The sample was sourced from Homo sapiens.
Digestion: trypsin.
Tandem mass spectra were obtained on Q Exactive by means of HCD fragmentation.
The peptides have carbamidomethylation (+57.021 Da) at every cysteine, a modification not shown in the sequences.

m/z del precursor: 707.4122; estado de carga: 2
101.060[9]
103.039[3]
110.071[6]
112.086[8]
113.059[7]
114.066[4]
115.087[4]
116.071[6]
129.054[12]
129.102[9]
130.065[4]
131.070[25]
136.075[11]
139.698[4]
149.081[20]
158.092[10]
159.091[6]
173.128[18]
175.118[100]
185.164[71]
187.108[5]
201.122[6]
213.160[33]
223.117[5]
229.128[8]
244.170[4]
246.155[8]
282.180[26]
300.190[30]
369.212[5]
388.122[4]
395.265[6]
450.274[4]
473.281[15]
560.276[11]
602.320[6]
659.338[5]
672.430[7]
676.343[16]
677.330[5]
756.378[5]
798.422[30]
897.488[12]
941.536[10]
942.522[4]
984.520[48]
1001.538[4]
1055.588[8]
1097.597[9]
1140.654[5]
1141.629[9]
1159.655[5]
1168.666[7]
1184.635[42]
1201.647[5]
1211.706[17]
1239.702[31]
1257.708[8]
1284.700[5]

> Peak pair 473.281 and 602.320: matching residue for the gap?
A gap of 129.039 fits glutamate (E), residue mass 129.043.

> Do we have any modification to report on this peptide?
No modifications to list.

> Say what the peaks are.
m/z 175.12: y1+ +R
m/z 246.16: y2+ +A
m/z 473.28: y4+ +NI
m/z 602.32: y5+ +E
m/z 1001.54: y9+
m/z 1201.65: y11+ +SI
m/z 213.16: b2+ +LV
m/z 300.19: b3+ +S
m/z 941.54: b9+
m/z 1055.59: b10+ +N
m/z 1168.67: b11+ +I
m/z 1239.70: b12+ +A
m/z 158.09: y1-NH3+
m/z 229.13: y2-NH3+
m/z 798.42: y7-NH3+
m/z 897.49: y8-NH3+
m/z 984.52: y9-NH3+
m/z 1097.60: y10-NH3+
m/z 1184.64: y11-NH3+
m/z 282.18: b3-H2O+
m/z 395.27: b4-H2O+
m/z 185.16: a2+
m/z 1211.71: a12+
m/z 173.13: int. SI-CO
m/z 187.11: int. VS
m/z 201.12: int. SI
m/z 112.09: imm R-NH3

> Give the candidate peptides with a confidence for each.
* LVSISVGRENIAR	very strong

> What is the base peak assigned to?
m/z 175.118 is identified as y1+, representing the last residue (R), charge 1+.

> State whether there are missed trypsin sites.
The count is 1, after R8.